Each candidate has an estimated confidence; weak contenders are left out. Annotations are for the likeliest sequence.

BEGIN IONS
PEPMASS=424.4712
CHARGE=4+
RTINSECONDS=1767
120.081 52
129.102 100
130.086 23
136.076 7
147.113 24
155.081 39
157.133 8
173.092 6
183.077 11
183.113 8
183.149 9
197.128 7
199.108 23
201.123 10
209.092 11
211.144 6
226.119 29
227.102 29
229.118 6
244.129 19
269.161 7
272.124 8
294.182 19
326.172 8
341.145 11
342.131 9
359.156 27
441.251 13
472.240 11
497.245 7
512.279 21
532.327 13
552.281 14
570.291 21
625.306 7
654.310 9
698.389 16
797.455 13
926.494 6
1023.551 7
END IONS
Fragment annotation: 147.113: y1 +K; 294.182: y2 +F; 441.251: y3 +F; 570.291: y4 +E; 698.389: y5 +K; 797.455: y6 +V; 926.494: y7 +E; 1023.551: y8 +P; 512.279: y8++; 129.102: y1-H2O; 130.086: y1-NH3; 552.281: y4-H2O; 183.077: b2-H2O; 654.310: b6-H2O; 173.092: a2; 326.172: int PEV; 342.131: int DPE; 359.156: int DKD; 472.240: int LDKD; 120.081: imm F
Top candidate: EALDKDPEVKEFFK (confidence 0.99)
Formula: C78H119N17O25 | Calculated mass: 1693.8563 Da | Error: -0.4 ppm | Explained intensity: 61% | Backbone bonds with an ion: 8 of 13 | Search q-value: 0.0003 | Source protein: FAD/NAD(P)-binding domain-containing protein (AA0117_g1297, A0A177DY12) | Protein positions: 219-232 | Observed mass: 1693.856 Da | Stretches of unproven order: E1-D6

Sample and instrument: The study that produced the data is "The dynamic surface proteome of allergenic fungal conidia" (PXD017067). Sample conditions: organism: Alternaria alternata; material: resting conidia. The digesting enzyme was trypsin. Run on Q Exactive.